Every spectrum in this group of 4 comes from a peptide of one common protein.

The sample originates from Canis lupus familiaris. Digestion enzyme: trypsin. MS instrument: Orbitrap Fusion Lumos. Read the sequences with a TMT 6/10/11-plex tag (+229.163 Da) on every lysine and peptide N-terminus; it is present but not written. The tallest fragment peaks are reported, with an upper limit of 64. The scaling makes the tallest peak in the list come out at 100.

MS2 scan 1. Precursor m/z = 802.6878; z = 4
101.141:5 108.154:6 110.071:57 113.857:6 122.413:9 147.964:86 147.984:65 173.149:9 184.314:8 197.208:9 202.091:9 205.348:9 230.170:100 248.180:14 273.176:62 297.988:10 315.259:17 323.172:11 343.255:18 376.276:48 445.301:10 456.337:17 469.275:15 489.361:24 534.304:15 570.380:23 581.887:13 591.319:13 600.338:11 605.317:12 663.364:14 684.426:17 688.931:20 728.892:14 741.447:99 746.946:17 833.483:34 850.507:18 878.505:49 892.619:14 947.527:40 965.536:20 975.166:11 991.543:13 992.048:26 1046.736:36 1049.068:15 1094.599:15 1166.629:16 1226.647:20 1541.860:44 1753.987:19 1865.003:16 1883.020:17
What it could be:
1. IINNGHSFNVEFDDSQDKTVLK, probability 99%
Peak labels: 110.071: Imm-H | 230.170: intact tag | 315.259: a1 | 343.255: b1 | 376.276: y1 | 456.337: b2 | 489.361: y2 | 570.380: b3 | 605.317: b9-NH3 2+ | 663.364: b10 2+ | 684.426: b4 | 688.931: y8 2+ | 741.447: b5 | 850.507: a6 | 878.505: b6 | 947.527: b7-H2O | 965.536: b7 | 991.543: y13 2+ | 992.048: y13 2+ M+1 | 1046.736: y5 | 1094.599: b8-H2O | 1226.647: b9 | 1753.987: y11 | 1865.003: y12-H2O | 1883.020: y12

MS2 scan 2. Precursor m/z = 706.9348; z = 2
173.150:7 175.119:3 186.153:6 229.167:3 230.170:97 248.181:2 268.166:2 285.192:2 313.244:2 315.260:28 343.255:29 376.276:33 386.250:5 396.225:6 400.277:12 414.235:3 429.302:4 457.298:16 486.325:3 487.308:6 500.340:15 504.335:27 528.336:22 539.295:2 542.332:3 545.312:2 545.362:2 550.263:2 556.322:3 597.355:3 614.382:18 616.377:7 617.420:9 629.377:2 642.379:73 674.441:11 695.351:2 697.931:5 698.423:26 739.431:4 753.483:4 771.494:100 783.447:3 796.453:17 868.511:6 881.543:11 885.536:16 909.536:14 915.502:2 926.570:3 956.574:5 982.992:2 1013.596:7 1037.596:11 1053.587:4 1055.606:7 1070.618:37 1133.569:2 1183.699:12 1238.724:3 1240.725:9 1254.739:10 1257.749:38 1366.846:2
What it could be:
1. IGGANPGLQK, probability 99%
Peak labels: 230.170: intact tag | 268.166: PGL internal | 315.260: a1 | 343.255: b1 | 376.276: y1 | 386.250: y5 2+ | 396.225: PGLQ internal | 400.277: b2 | 429.302: a3 | 457.298: b3 | 486.325: y2-H2O | 487.308: y2-NH3 | 500.340: a4 | 504.335: y2 | 528.336: b4 | 614.382: a5 | 617.420: y3 | 642.379: b5 | 674.441: y4 | 697.931: precursor-H2O 2+ | 698.423: precursor-NH3 2+ | 739.431: b6 | 771.494: y5 | 796.453: b7 | 868.511: y6-NH3 | 881.543: a8 | 885.536: y6 | 909.536: b8 | 956.574: y7 | 1013.596: y8 | 1037.596: b9 | 1053.587: y9-NH3 | 1070.618: y9

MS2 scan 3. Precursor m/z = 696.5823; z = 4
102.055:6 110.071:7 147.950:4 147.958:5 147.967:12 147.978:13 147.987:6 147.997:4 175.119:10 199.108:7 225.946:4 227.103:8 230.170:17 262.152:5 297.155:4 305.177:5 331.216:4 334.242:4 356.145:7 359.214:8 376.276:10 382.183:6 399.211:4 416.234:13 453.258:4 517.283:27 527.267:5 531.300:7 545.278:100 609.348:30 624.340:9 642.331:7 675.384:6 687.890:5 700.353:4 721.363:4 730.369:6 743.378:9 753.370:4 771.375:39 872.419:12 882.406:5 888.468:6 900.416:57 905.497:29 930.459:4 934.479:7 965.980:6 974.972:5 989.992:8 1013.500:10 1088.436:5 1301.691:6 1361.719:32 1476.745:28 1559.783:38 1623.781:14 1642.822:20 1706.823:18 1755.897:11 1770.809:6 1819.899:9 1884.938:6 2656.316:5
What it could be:
1. EGEPEELM[Oxidation]M[Oxidation]DNWRPAQPLHSR, probability 99%
Peak labels: 102.055: Imm-E | 110.071: Imm-H | 175.119: y1 | 199.108: EP-CO internal | 227.103: EP internal | 230.170: intact tag | 262.152: y2 | 297.155: PAQ internal | 305.177: y5 2+ | 331.216: a1 | 356.145: EPE internal | 359.214: b1 | 382.183: y3-NH3 | 399.211: y3 | 416.234: b2 | 453.258: RPAQ internal | 517.283: a3 | 527.267: b3-H2O | 531.300: y9 2+ | 545.278: b3 | 609.348: y5 | 624.340: y10 2+ | 642.331: b4 | 730.369: y12-NH3 2+ | 743.378: a5 | 753.370: b5-H2O | 771.375: b5 | 872.419: a6 | 882.406: b6-H2O | 888.468: y8-NH3 | 900.416: b6 | 905.497: y8 | 1013.500: b7 | 1361.719: y11 | 1476.745: y12 | 1559.783: y13-CH4SO | 1623.781: y13 | 1706.823: y14-CH4SO | 1770.809: y14 | 1819.899: y15-CH4SO

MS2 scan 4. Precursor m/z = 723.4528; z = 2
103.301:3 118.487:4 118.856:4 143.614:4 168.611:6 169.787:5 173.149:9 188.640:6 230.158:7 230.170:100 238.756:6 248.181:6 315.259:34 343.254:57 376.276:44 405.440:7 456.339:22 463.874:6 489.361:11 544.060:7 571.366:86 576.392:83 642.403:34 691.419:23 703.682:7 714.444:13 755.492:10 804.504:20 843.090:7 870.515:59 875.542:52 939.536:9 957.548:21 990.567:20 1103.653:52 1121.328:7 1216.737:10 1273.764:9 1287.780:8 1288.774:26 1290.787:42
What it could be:
1. ILDALDSIK, probability 99%
Peak labels: 230.170: intact tag | 315.259: a1 | 343.254: b1 | 376.276: y1 | 456.339: b2 | 489.361: y2 | 571.366: b3 | 576.392: y3 | 642.403: b4 | 691.419: y4 | 714.444: precursor-H2O 2+ | 755.492: b5 | 804.504: y5 | 870.515: b6 | 875.542: y6 | 939.536: b7-H2O | 957.548: b7 | 990.567: y7 | 1103.653: y8

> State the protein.
Carbonic anhydrase (CA2, A0A8C0MM32).

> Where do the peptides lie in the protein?
IINNGHSFNVEFDDSQDKTVLK (97-118), IGGANPGLQK (187-196), ILDALDSIK (197-205), EGEPEELMMDNWRPAQPLHSR (271-291).

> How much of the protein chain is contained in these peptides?
62 of its 298 residues (21%).